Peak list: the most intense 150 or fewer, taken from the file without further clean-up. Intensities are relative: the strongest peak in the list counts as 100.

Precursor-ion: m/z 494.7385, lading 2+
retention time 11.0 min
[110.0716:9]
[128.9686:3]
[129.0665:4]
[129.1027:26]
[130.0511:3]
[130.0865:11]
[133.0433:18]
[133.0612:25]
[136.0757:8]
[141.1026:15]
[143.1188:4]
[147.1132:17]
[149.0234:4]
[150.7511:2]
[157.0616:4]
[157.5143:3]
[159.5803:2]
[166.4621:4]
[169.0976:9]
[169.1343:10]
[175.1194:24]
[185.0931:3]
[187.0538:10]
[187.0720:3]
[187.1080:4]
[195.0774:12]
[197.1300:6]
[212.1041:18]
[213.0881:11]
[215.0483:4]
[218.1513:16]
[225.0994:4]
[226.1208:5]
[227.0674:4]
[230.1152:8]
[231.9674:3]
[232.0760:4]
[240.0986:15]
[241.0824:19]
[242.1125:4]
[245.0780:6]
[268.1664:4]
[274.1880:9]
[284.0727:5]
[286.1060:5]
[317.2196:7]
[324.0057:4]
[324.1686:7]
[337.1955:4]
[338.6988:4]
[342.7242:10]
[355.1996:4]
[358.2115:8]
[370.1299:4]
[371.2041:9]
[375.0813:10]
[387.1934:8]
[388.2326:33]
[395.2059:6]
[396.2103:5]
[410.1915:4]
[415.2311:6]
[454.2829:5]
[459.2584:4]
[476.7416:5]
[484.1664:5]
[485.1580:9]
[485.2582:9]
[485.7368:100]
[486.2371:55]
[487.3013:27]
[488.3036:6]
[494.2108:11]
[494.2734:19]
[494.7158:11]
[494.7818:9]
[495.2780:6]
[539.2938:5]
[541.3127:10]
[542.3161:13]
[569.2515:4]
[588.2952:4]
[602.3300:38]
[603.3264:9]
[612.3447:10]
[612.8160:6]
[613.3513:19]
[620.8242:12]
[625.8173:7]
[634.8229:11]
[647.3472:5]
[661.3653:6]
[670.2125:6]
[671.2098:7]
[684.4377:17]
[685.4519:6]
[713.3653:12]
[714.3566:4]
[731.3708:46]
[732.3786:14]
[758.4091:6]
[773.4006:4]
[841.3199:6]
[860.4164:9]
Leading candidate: QEEDVNVR
ID confidence: very strong
Close rivals: none found
Elemental formula: C39H65N13O17 | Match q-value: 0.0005 | Stretches of unproven order: none
Peak assignments:
175.1194 y1
230.1152 a2
240.0986 b2-H2O
241.0824 b2-NH3
274.1880 y2
370.1299 b3-NH3
371.2041 y3-NH3
388.2326 y3
484.1664 b4-H2O
485.1580 b4-NH3
485.7368 precursor-H2O++
486.2371 precursor-H2O++ iso1
487.3013 y4
488.3036 y4 iso1
602.3300 y5
713.3653 y6-H2O
731.3708 y6
732.3786 y6 iso1
860.4164 y7

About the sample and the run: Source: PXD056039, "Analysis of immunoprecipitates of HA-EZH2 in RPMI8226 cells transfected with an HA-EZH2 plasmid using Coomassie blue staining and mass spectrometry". The sample was obtained from Homo sapiens. Experimental condition: strain: RPMI8226; material: myeloma cell line immunoprecipitate; genotype: transfected with HA-EZH2 plasmid; treatment: anti-HA immunoprecipitation (bait HA-EZH2); extract: anti-HA immunoprecipitate, SDS-PAGE gel band, trypsin digest. Proteolytic enzyme: trypsin. MS2 spectra: HCD, acquired on LTQ Orbitrap.